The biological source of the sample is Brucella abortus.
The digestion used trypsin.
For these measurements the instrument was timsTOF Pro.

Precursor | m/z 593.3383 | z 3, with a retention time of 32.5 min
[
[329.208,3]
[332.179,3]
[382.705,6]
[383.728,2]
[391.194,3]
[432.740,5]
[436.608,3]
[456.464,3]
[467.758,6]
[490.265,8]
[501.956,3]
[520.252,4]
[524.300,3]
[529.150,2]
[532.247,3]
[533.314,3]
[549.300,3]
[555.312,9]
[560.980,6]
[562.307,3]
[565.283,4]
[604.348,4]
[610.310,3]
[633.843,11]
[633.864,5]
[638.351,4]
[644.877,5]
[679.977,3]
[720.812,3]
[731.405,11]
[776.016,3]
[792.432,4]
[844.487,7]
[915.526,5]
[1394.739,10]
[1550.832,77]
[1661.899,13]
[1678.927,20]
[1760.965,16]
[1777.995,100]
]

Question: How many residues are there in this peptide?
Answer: 17 residues.

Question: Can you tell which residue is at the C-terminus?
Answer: It is arginine (R).

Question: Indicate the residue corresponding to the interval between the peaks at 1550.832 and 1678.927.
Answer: The distance between the peaks is 128.095, which fits the residue mass of lysine (K), 128.095.

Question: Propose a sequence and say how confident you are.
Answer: VKGVEAAHAALQIVSER
Assignment confidence: confident, 99%
Alternatives: none

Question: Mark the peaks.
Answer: {"y3": 391.194, "y4": 490.265, "y6": 731.405, "y7": 844.487, "y8": 915.526, "y13": 1394.739, "y15": 1550.832, "y16": 1678.927, "b8": 792.432, "b10(2+)": 467.758, "b11(2+)": 524.300, "b13(2+)": 644.877, "y16-NH3": 1661.899, "b7-NH3": 638.351, "parent": 1777.995}

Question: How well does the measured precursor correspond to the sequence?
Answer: m/z (calc) = 593.3355; error = +4.7 ppm.

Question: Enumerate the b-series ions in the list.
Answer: b8, b10, b11 and b13.